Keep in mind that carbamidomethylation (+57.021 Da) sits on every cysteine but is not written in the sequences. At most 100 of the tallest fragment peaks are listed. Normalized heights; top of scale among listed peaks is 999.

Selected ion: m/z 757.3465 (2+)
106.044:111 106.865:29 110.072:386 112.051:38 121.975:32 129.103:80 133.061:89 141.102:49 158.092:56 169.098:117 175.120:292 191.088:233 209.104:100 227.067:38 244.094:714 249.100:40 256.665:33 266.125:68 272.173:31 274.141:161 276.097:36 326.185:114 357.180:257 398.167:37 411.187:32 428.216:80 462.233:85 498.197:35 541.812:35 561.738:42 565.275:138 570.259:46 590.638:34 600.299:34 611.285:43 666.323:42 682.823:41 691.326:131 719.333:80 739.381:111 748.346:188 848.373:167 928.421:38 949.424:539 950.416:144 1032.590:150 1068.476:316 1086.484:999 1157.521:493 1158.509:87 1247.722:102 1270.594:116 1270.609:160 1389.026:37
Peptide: DQLAHTEQESAER [confident, 99%]
Formula: C60H96N20O26 | Error: -1.3 ppm | Intensity explained: 70% | Source protein: Phosphoserine phosphatase RsbU (rsbU1, A0ABY3YRT9) | Location: 589-601 | Species: Streptomyces rimosus
Peak identities:
m/z 110.072: immonium H
m/z 158.092: y1-NH3
m/z 175.120: y1
m/z 209.104: AH internal
m/z 227.067: b2-NH3
m/z 244.094: b2
m/z 357.180: b3
m/z 411.187: b4-NH3
m/z 428.216: b4
m/z 462.233: y4
m/z 561.738: b10-NH3++
m/z 565.275: b5
m/z 570.259: b10++
m/z 666.323: b6
m/z 691.326: y12-NH3++
m/z 719.333: y6
m/z 748.346: prec-H2O++
m/z 848.373: y7
m/z 949.424: y8
m/z 1068.476: y9-H2O
m/z 1086.484: y9
m/z 1157.521: y10
m/z 1270.609: y11

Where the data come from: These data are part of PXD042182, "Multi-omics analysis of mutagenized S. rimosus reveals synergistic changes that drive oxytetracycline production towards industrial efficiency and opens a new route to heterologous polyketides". The sample derives from Streptomyces rimosus subsp. rimosus. Conditions of this sample: material: cells. Protein digestion was performed with trypsin. The instrument was Q Exactive HF. The peak lists were processed by MaxQuant, which moves fragments of known charge to their 1+ m/z.